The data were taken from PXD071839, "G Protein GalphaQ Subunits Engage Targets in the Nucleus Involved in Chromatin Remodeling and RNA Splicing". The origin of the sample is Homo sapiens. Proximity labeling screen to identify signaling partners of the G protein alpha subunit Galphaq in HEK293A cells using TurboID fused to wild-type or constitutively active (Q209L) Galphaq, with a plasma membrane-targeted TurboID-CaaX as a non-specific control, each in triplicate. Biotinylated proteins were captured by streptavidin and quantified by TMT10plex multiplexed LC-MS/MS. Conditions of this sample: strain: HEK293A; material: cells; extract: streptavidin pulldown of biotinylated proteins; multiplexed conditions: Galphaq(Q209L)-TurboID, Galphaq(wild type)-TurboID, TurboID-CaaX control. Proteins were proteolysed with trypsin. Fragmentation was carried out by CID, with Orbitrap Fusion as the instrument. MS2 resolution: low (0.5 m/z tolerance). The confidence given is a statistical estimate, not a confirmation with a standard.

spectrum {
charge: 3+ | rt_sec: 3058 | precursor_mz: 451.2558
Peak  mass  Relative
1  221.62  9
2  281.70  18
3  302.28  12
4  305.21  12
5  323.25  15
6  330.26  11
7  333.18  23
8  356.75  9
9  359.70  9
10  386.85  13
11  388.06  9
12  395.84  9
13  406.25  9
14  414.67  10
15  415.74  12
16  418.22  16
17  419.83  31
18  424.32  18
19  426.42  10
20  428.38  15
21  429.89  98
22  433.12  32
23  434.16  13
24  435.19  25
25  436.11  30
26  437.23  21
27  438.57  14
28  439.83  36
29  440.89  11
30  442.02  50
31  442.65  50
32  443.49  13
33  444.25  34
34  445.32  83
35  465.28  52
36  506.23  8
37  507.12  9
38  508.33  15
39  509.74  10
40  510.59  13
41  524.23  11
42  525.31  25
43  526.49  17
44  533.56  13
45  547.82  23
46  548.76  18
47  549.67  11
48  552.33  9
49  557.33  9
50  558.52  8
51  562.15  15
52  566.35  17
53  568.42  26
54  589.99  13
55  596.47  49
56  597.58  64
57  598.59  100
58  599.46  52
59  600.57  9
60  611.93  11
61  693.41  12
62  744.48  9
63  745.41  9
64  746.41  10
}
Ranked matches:
- [TMTpro]-C[Carbamidomethyl]PPPAPRPR (0.95)
Elemental formula: C53[13C]7H99N17[15N]2O14S; Calculated mass: 1350.7515 Da; Precursor mass error: -4.4 ppm; Intensity explained: 20%; Bond coverage: 6 of 8; Neutral mass: 1350.746 Da
Marked peaks: 428.38 y3 | 525.31 y4 | 596.47 y5 | 693.41 y6 | 395.84 y7^2+ | 444.25 y8^2+ | 465.28 b1 | 445.32 precursor-H2O^3+